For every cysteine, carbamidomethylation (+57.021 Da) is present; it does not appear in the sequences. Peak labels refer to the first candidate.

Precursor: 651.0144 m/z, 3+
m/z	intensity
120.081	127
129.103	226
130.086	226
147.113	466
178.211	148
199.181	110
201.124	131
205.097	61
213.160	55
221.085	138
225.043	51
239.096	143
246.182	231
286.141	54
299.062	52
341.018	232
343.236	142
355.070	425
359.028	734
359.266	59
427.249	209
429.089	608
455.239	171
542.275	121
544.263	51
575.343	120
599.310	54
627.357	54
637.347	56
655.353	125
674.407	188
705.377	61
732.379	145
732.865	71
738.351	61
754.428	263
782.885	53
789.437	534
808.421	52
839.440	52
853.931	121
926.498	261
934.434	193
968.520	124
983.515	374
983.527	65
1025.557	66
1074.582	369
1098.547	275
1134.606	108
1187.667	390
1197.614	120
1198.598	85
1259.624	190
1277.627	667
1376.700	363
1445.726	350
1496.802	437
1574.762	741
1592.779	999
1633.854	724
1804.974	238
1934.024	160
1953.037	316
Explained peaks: 147.11 is y1 +K; 246.18 is y2 +V; 359.27 is y3 +L; 575.34 is y5 +SE; 674.41 is y6 +V; 789.44 is y7 +D; 926.50 is y8 +H; 983.52 is y9 +G; 1098.55 is y10 +D; 1197.61 is y11 +V; 599.31 is y11^2+; 705.38 is y13^2+ +LV; 1496.80 is y14 +S; 1633.85 is y15 +H; 205.10 is b2 +FG; 455.24 is b4 +LH; 542.28 is b5 +S; 655.35 is b6 +L; 754.43 is b7 +V; 427.25 is b8^2+ +V; 968.52 is b9 +D; 1025.56 is b10 +G; 1277.63 is b12 +HD; 1376.70 is b13 +V; 732.38 is b14^2+ +S; 1592.78 is b15 +E; 129.10 is y1-H2O; 130.09 is y1-NH3; 808.42 is y15-H2O^2+; 637.35 is b6-H2O; 1259.62 is b12-H2O; 1445.73 is b14-H2O; 1574.76 is b15-H2O; 201.12 is internal SL; 213.16 is internal LV; 120.08 is Imm-F
Rank 1: FGLHSLVVDGHDVSELVK
Confidence in the match: very high, 99%
PTMs: none
Share of listed intensity explained: 64%
Bonds covered: 16 of 17
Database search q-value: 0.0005
Neutral mass: 1950.021 Da
Termini: one end was not made by the enzyme

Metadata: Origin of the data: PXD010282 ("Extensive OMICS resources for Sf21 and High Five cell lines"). The study's record names Spodoptera frugiperda and Trichoplusia ni. Experimental condition: strain: High Five; material: cells; extract: tryptic peptides, high pH reversed-phase prefractionated; method: MaxQuant Andromeda peak list, HCD FTMS. Digestion of the proteins employed trypsin. Fragment peaks have been charge-reduced to 1+ wherever their charge could be determined.